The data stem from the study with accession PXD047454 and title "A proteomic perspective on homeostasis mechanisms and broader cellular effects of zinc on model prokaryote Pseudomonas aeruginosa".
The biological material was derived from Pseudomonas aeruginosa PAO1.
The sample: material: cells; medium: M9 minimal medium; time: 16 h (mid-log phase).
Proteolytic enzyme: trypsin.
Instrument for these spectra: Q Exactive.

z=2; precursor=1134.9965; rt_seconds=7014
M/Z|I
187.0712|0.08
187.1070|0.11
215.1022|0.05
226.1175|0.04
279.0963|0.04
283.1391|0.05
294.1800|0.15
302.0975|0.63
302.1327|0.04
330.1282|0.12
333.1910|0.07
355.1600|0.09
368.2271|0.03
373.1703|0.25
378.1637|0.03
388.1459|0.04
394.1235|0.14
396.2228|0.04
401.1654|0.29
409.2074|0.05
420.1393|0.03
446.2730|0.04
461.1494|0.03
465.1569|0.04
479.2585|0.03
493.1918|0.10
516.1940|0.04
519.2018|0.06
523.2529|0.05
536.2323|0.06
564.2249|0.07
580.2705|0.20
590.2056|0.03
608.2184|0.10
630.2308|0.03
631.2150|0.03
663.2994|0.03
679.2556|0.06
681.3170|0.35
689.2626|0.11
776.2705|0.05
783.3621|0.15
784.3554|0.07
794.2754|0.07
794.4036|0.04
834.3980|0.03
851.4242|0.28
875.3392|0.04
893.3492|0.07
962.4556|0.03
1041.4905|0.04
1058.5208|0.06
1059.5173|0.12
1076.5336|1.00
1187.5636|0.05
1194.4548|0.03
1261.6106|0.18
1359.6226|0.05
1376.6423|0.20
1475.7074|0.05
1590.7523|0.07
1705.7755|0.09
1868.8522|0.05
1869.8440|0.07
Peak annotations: 294.1800 = y2 +FK, 409.2074 = y3 +D, 523.2529 = y4 +N, 580.2705 = y5 +G, 681.3170 = y6 +T, 794.4036 = y7 +L, 851.4242 = y8 +G, 1076.5336 = y10 +PQ, 1261.6106 = y12 +GQ, 1376.6423 = y13 +D, 1475.7074 = y14 +V, 1590.7523 = y15 +D, 1705.7755 = y16 +D, 187.0712 = b2 +AD, 302.0975 = b3 +D, 401.1654 = b4 +V, 564.2249 = b5 +Y, 679.2556 = b6 +D, 794.2754 = b7 +D, 893.3492 = b8 +V, 834.3980 = y8-17, 962.4556 = y9-17, 1058.5208 = y10-18, 1059.5173 = y10-17, 1187.5636 = y11-17, 1359.6226 = y13-17, 776.2705 = b7-18, 875.3392 = b8-18, 373.1703 = a4, 536.2323 = a5, 187.1070 = internal DV-28, 215.1022 = internal DV, 226.1175 = internal QP, 279.0963 = internal YD, 283.1391 = internal GQP, 330.1282 = internal DDV, 378.1637 = internal DVY, 388.1459 = internal TGND, 394.1235 = internal YDD, 396.2228 = internal PQGL, 493.1918 = internal DDVY
Sequences that fit:
#1 ADDVYDDVDGQPQGLTGNDFK - 0.99
Mods: none | Intensity explained: 81% | Cleavages seen: 16 of 20 | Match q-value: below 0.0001 | Measured neutral mass: 2267.978 Da | Order taken from the database: A1-D2, G10-Q11, P12-Q13, F20-K21